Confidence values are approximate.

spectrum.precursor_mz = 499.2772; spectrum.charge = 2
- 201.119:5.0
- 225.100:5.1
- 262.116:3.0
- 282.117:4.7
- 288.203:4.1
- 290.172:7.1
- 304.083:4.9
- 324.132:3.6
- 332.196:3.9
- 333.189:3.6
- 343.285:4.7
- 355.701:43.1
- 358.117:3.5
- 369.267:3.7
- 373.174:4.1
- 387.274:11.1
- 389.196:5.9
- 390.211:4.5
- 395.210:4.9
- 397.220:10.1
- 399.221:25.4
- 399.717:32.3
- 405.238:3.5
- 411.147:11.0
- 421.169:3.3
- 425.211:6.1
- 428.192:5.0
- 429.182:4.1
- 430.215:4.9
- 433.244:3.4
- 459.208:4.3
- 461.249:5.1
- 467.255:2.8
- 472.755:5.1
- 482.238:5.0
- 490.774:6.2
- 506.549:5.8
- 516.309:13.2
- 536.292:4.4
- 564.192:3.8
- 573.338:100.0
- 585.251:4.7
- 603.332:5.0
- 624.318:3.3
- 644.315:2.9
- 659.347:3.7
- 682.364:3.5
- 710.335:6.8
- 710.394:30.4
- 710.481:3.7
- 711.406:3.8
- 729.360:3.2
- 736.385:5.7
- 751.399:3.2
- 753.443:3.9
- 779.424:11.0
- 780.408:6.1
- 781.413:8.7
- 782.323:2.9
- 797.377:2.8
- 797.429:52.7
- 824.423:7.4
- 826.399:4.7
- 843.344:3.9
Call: SISHGEVIR, probability 99%
Molecular formula: C42H72N14O14
Bond coverage: 6 of 8
Protein: Alpha-L-arabinofuranosidase (CHGG_03608, Q2H846)
Residues: 305-313
Taxon: Chaetomium globosum
Measured neutral mass: 996.540 Da
Matched peaks:
- 201.119:5.0 = ?
- 225.100:5.1 = internal-SH
- 262.116:3.0 = ?
- 282.117:4.7 = ?
- 288.203:4.1 = y2
- 290.172:7.1 = ?
- 304.083:4.9 = ?
- 324.132:3.6 = internal-HGE
- 332.196:3.9 = ?
- 333.189:3.6 = ?
- 343.285:4.7 = ?
- 355.701:43.1 = y6++
- 358.117:3.5 = ?
- 369.267:3.7 = ?
- 373.174:4.1 = ?
- 387.274:11.1 = y3
- 389.196:5.9 = ?
- 390.211:4.5 = y7-H2O++
- 395.210:4.9 = ?
- 397.220:10.1 = a4
- 399.221:25.4 = y7++
- 399.717:32.3 = ?
- 405.238:3.5 = ?
- 411.147:11.0 = ?
- 421.169:3.3 = ?
- 425.211:6.1 = b4
- 428.192:5.0 = ?
- 429.182:4.1 = ?
- 430.215:4.9 = ?
- 433.244:3.4 = ?
- 459.208:4.3 = ?
- 461.249:5.1 = ?
- 467.255:2.8 = ?
- 472.755:5.1 = ?
- 482.238:5.0 = b5
- 490.774:6.2 = ?
- 506.549:5.8 = ?
- 516.309:13.2 = y4
- 536.292:4.4 = ?
- 564.192:3.8 = ?
- 573.338:100.0 = y5
- 585.251:4.7 = ?
- 603.332:5.0 = ?
- 624.318:3.3 = ?
- 644.315:2.9 = ?
- 659.347:3.7 = ?
- 682.364:3.5 = ?
- 710.335:6.8 = b7
- 710.394:30.4 = y6
- 710.481:3.7 = ?
- 711.406:3.8 = ?
- 729.360:3.2 = ?
- 736.385:5.7 = ?
- 751.399:3.2 = ?
- 753.443:3.9 = ?
- 779.424:11.0 = y7-H2O
- 780.408:6.1 = y7-NH3
- 781.413:8.7 = ?
- 782.323:2.9 = ?
- 797.377:2.8 = ?
- 797.429:52.7 = y7
- 824.423:7.4 = ?
- 826.399:4.7 = ?
- 843.344:3.9 = ?

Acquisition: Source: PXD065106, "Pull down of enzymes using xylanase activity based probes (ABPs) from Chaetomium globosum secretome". The sample originates from Chaetomium globosum. Secretome reacted with probe 3-Bio or DMSO, acetone precipitated, captured on streptavidin magnetic beads, washed, trypsin digested on beads, EvoTip, timsTOF HT LC-MS/MS. The sample: material: secretome; medium: Mandels medium with 10 g/L arabinoxylan; extract: streptavidin bead pull-down, tryptic digest. Digested with trypsin. The measurements were made on timsTOF HT.